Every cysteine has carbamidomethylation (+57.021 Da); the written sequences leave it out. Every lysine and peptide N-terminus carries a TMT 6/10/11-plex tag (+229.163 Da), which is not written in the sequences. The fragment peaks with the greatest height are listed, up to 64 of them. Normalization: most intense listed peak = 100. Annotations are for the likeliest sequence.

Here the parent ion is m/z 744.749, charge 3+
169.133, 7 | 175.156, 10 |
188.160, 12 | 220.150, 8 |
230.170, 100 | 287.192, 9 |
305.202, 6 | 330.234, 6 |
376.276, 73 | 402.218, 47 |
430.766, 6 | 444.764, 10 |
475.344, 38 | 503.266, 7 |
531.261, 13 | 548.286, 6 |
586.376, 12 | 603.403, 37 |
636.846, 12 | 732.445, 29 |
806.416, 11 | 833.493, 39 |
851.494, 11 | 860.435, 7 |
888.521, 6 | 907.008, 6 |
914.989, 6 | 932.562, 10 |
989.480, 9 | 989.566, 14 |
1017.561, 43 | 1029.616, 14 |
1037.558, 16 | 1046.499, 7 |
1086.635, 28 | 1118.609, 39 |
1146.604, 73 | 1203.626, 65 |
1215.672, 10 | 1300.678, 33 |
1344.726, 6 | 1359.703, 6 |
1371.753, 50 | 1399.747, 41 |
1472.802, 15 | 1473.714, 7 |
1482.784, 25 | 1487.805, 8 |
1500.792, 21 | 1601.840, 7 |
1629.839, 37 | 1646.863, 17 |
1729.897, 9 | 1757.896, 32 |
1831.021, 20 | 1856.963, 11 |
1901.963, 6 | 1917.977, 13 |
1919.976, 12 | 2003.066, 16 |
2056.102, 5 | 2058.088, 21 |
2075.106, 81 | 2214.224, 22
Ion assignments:
y1 +K	376.276
y2 +V	475.344
y3 +Q	603.403
y4 +E	732.445
y5 +T	833.493
y6 +V	932.562
y7 +P	1029.616
y8 +G	1086.635
y9 +E	1215.672
y10 +E	1344.726
y11 2+ +K	851.494
y12 +E	1831.021
b1 +G	287.192
b2 +D	402.218
b3 +E	531.261
b4 +K	888.521
b4 2+	444.764
b5 +E	1017.561
b6 +E	1146.604
b7 +G	1203.626
b8 +P	1300.678
b9 +V	1399.747
b10 +T	1500.792
b11 +E	1629.839
b12 +Q	1757.896
b13 +V	1856.963
y3-NH3	586.376
y12-H2O 2+	907.008
b10-H2O	1482.784
b11-H2O 2+	806.416
a3	503.266
a5	989.566
a6	1118.609
a9	1371.753
a10	1472.802
a11	1601.840
a12	1729.897
intact tag	230.170
Rank 1: GDEKEEGPVTEQVK
Confidence in the match: 99%
Explained intensity: 76%
Bonds covered: 13 of 13
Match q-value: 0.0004
Species: Mus musculus
Observed mass: 2231.225 Da
Order not fixed by the main ion series: none

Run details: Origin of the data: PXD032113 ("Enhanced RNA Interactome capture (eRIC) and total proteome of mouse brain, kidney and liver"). The sample was taken from Mus musculus. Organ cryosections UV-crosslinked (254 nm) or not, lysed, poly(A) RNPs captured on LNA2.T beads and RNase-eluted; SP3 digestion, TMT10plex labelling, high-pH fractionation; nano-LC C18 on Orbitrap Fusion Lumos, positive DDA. Sample details: strain: C57BL/6J; genotype: wild type. Enzymatic digestion was performed using trypsin. The experiment used Orbitrap Fusion Lumos as its mass spectrometer.